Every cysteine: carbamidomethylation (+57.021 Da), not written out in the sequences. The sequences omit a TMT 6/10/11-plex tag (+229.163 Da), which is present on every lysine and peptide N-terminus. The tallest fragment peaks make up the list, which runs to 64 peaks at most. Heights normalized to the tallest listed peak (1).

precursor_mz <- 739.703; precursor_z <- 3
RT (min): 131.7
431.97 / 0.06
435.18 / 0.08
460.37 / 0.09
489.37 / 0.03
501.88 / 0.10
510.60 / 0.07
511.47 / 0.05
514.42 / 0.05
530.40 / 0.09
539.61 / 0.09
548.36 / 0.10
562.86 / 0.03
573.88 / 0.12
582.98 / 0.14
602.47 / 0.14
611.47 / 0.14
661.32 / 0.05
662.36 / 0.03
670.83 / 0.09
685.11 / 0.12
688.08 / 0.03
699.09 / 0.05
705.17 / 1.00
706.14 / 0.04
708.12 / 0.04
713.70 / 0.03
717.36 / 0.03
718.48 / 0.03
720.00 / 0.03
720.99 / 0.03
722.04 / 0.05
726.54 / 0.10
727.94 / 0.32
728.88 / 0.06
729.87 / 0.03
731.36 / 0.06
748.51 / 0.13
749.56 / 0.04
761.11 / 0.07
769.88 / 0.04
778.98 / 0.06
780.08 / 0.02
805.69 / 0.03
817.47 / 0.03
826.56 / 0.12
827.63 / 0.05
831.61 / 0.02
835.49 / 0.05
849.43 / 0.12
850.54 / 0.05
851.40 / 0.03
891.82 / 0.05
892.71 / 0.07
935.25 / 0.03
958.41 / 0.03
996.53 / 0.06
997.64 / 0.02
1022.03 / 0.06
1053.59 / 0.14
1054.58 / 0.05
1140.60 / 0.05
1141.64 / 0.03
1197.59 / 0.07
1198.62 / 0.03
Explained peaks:
y3: 435.18
b7++: 460.37
b8-H2O++: 501.88
b2: 514.42
b9-H2O++ or y4-H2O: 530.40
b9++: 539.61
y4: 548.36
b10-H2O++: 573.88
b10++: 582.98
b11-H2O++: 602.47
b11++: 611.47
y5: 661.32
y5 M+1: 662.36
b12++: 685.11
b13-H2O++ or y15-H2O++: 726.54
y6 or b4: 748.51
b14++: 778.98
b15-H2O++: 826.56
b15++: 835.49
y7: 849.43
y7 M+1: 850.54
y8: 996.53
y8 M+1: 997.64
b18++: 1022.03
y9: 1053.59
y9 M+1: 1054.58
y10: 1140.60
y10 M+1: 1141.64
y11: 1197.59
y11 M+1: 1198.62
Possible sequences: {"FHSFGGGTGSGFTSLLMER": "99%"}
PTMs: only the fixed ones
Chemical formula: C96[13C]4H150N25[15N]O29S
Monoisotopic mass: 2216.0887 Da
Matched intensity: 48%
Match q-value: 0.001
Measured neutral mass: 2216.087 Da
Peptide ends: one end was not made by the enzyme

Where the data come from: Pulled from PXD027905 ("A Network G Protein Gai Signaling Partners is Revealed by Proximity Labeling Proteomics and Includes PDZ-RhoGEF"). Sample origin: Homo sapiens. Cleavage enzyme: trypsin. Fragmentation: CID; instrument: Orbitrap Fusion. Fragment tolerance: 0.5 m/z.